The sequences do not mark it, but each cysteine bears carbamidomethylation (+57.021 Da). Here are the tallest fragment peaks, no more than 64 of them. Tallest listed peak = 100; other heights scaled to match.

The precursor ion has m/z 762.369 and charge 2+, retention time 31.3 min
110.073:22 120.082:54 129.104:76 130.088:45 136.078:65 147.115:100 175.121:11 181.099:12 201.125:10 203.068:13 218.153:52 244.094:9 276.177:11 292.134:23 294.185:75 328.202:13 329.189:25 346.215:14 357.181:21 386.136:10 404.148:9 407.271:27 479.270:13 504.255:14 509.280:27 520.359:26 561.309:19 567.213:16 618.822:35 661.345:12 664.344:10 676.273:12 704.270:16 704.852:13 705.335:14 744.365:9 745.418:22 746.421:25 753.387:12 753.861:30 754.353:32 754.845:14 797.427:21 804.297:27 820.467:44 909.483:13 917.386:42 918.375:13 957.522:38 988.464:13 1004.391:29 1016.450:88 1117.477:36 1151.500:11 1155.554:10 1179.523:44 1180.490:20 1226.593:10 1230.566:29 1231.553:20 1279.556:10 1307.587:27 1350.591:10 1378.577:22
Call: DSSNYHGQDLLFK [99%]
Intensity explained: 55%
Cleavages seen: 9 of 12
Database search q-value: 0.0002
Taxon: Homo sapiens
Observed mass: 1522.723 Da
Termini: one end was not made by the enzyme
Order not shown by the fragments: S3-N4, G7-D9
What each peak is:
110.073 22 imm(H)
120.082 54 imm(F)
129.104 76 y1-H2O
130.088 45 y1-NH3
136.078 65 imm(Y)
147.115 100 y1
175.121 11 none
181.099 12 none
201.125 10 none
203.068 13 b2
218.153 52 none
244.094 9 QD internal
276.177 11 y2-H2O
292.134 23 none
294.185 75 y2
328.202 13 none
329.189 25 none
346.215 14 none
357.181 21 QDL internal
386.136 10 b4-H2O
404.148 9 b4
407.271 27 y3
479.270 13 y8^2
504.255 14 none
509.280 27 none
520.359 26 y4
561.309 19 none
567.213 16 b5
618.822 35 none
661.345 12 y11^2
664.344 10 none
676.273 12 a6
704.270 16 b6
704.852 13 y12^2
705.335 14 none
744.365 9 none
745.418 22 y6-H2O
746.421 25 y6-NH3
753.387 12 none
753.861 30 parent-NH3^2
754.353 32 none
754.845 14 none
797.427 21 none
804.297 27 none
820.467 44 y7
909.483 13 none
917.386 42 none
918.375 13 none
957.522 38 y8
988.464 13 none
1004.391 29 b9
1016.450 88 none
1117.477 36 b10
1151.500 11 none
1155.554 10 none
1179.523 44 none
1180.490 20 none
1226.593 10 none
1230.566 29 b11
1231.553 20 none
1279.556 10 none
1307.587 27 none
1350.591 10 none
1378.577 22 none

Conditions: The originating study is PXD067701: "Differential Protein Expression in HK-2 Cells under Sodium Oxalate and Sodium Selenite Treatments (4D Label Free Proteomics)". Sample from Homo sapiens. Conditions of this sample: strain: HK-2; material: cells; treatment: sodium oxalate. Digestion: trypsin. Note that the data were acquired on Q Exactive with HCD fragmentation.